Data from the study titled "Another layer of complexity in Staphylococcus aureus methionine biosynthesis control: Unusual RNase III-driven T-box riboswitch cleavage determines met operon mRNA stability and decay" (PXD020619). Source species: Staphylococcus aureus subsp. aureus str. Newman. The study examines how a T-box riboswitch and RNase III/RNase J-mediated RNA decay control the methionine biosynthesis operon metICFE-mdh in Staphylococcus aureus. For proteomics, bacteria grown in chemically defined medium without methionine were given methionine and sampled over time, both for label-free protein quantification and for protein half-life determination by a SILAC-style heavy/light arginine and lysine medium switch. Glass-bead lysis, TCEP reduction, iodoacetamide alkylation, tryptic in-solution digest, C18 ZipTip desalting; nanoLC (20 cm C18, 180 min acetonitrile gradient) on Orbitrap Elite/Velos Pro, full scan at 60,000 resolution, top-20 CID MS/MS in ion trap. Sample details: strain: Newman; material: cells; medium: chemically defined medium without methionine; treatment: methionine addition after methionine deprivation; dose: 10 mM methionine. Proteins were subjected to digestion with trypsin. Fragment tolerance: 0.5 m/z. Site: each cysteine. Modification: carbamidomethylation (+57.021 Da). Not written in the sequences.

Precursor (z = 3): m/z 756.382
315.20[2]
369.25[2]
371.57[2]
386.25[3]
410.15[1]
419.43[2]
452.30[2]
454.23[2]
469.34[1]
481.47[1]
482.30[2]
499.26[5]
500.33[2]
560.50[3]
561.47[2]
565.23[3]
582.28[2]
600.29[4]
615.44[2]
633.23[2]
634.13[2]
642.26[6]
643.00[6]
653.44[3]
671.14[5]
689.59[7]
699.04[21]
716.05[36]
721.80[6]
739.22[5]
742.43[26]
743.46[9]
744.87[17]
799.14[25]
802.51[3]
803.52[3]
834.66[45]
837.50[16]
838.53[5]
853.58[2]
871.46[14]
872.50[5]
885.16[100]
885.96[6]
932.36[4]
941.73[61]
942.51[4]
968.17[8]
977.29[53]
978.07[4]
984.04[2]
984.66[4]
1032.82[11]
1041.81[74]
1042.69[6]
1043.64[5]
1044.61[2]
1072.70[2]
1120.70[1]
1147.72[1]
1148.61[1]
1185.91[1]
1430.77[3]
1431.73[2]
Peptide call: GQEALTAR[+10.0083]PGEYLEPVDFEK[+8.0142] (99%)
Modified residues: a heavy SILAC label on R8 and a heavy SILAC label on K20 | Chemical formula: C88[13C]12H153N19[15N]6O34 | Calculated monoisotopic mass: 2266.1236 Da | Matched intensity: 82% | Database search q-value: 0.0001 | From protein: Pyruvate carboxylase (pycA, A0A0H3JRU9) | Location: 938-957 | Taxon: Staphylococcus aureus | Precursor neutral mass: 2266.124 Da
Peaks accounted for: 742.43 -> y6; 871.46 -> y7; 984.66 -> y8; 1430.77 -> y12; 716.05 -> y12 2+; 799.14 -> y13 2+; 834.66 -> y14 2+; 885.16 -> y15 2+; 941.73 -> y16 2+; 977.29 -> y17 2+; 1041.81 -> y18 2+; 315.20 -> b3; 386.25 -> b4; 499.26 -> b5; 600.29 -> b6; 837.50 -> b8; 642.26 -> b12 2+; 699.04 -> b13 2+; 968.17 -> y17-H2O 2+; 1032.82 -> y18-H2O 2+; 369.25 -> b4-NH3; 482.30 -> b5-NH3; 582.28 -> b6-H2O; 653.44 -> b7-H2O; 500.33 -> b5 13C; 743.46 -> y6 13C; 838.53 -> b8 13C; 872.50 -> y7 13C; 1431.73 -> y12 13C